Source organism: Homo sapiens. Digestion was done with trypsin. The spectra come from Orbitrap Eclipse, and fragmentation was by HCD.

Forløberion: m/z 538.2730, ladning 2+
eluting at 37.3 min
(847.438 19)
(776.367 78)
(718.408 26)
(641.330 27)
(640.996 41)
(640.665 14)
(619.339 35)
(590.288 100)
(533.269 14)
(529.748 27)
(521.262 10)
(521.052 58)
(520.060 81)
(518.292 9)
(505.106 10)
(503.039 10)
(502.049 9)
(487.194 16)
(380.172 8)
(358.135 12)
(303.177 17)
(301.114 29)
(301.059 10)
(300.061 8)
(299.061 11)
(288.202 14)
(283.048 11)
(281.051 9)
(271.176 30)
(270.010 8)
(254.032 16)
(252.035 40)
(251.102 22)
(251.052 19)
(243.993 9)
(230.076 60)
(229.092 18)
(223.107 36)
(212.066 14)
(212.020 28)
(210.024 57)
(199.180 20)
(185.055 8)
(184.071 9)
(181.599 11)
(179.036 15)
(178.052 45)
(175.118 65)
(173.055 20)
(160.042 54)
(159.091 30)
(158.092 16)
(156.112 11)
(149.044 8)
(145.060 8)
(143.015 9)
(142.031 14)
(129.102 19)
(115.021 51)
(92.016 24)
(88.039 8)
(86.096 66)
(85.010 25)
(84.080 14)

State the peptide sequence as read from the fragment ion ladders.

Precursor m/z = 538.2730, charge = 2+, neutral mass = 1074.531 Da.

In the y series, reading runs from the C-terminus and begins at water plus a proton (19.018):
y1 175.118: +156.100 = R
y2 288.202: +113.084 = L/I
y4 518.292: +230.090 = possibly E + T, or M + V
y5 619.339: +101.047 = T
y6 718.408: +99.069 = V
Spacing between the final y ion and MH+: 357.13 = an unresolved gap

b ladder, read from the N-terminal end, beginning with a proton (1.007):
b2 229.092: +228.085 = possibly M + P, or N + N
b3 358.135: +129.043 = E

So far the sequence reads <228.085>EVT<230.090>LR, with masses in place of the unread parts. Each L may be isoleucine.

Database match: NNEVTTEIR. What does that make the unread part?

228.085: NN, 228.086 by calculation
230.090: TE, 230.090 by calculation
The whole peptide comes to 1074.531 Da, against 1074.531 measured.

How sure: confident
Peak annotations:
- 86.096: immonium L/I
- 158.092: y1-NH3
- 175.118: y1
- 212.066: b2-NH3
- 229.092: b2
- 271.176: y2-NH3
- 288.202: y2
- 358.135: b3
- 518.292: y4
- 619.339: y5
- 718.408: y6